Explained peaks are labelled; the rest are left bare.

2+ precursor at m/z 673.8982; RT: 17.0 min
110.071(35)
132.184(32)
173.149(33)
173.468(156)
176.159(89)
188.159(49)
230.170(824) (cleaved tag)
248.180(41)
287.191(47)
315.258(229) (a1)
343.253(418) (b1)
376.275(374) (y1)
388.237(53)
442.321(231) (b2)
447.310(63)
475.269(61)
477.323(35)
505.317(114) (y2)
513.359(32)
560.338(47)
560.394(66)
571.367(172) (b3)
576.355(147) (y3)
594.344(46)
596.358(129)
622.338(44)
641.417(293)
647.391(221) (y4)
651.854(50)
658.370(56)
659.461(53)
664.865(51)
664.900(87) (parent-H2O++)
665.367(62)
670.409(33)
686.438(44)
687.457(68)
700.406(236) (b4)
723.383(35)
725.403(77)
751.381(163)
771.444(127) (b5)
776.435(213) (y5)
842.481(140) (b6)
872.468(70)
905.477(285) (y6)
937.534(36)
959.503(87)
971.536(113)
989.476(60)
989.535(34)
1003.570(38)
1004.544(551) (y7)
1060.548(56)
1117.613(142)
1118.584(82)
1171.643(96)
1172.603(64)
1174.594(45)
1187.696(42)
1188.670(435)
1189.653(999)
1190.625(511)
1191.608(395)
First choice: [TMT6plex]-IVEEAAEK[TMT6plex]
P(correct): 99%
Precursor mass error: -3.0 ppm
Matched intensity: 45%
Backbone bonds with an ion: 7 of 7
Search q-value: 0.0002
Protein match: NADP-dependent oxidoreductase domain-containing protein (CTHT_0042070, G0SAF3)
Observed mass: 1345.782 Da

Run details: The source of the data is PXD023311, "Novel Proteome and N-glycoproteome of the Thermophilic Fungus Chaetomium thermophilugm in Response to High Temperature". The specimen is from Thermochaetoides thermophila. Sample conditions: strain: CGMCC 3.17990; material: mycelium; medium: CCM medium; time: 3 days growth; temperature: 30, 50 and 55 °C mixed in one TMT set; fraction: 3. The protein sample was treated with trypsin for digestion. Fragmentation was carried out by HCD, with Q Exactive Plus as the instrument.